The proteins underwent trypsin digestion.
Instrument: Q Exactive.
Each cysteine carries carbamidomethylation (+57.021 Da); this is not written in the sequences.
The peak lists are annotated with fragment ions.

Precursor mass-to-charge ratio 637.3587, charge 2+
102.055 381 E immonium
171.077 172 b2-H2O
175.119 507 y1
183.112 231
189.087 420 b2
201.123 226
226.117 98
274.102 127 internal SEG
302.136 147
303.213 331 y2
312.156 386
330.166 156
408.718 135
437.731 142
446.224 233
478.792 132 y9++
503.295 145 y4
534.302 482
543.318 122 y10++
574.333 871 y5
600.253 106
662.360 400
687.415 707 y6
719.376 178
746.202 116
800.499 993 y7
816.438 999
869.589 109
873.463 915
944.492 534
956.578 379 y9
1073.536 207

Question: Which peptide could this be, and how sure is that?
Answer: TSEGVLLAAEKR (99%)
Probable second peptide in the scan: VTEAGPGGAPVYR [z=2] - b2 201.123, b3 330.166, y4 534.302, y6 662.360, y8 816.438, y9 873.463, y10 944.492, y11 1073.536